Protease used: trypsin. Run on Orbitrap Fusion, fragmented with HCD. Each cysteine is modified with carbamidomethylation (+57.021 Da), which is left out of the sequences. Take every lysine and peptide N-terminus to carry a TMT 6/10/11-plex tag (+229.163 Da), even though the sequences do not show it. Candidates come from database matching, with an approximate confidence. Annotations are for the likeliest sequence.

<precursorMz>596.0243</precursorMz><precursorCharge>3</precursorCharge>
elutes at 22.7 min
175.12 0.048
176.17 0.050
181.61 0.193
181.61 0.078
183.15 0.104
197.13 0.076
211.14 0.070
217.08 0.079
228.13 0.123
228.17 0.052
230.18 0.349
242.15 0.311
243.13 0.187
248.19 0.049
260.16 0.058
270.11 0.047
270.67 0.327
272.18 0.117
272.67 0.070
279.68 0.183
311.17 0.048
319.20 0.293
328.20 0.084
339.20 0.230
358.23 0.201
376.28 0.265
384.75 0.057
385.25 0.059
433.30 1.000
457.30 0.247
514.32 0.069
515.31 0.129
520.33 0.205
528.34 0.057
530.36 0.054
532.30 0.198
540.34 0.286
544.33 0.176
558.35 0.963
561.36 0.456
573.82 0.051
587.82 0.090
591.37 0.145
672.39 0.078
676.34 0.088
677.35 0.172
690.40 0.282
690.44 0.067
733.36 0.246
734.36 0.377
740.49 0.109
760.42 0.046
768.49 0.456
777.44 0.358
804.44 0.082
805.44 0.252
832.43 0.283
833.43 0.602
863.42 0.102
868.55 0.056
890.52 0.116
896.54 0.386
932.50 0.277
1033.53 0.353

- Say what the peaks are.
  376.28 is y(1); 433.30 is y(2); 561.36 is y(3); 690.40 is y(4); 777.44 is y(5); 890.52 is y(6); 358.23 is b(1); 457.30 is b(2); 558.35 is b(3); 768.49 is b(5); 896.54 is b(6); 544.33 is y(3)-NH3; 272.67 is y(3)-NH3^2+; 672.39 is y(4)-H2O; 760.42 is y(5)-NH3; 540.34 is b(3)-H2O; 530.36 is a(3); 740.49 is a(5); 868.55 is a(6); 217.08 is int SE

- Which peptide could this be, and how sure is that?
    QVTPLQLSEQGK (0.99)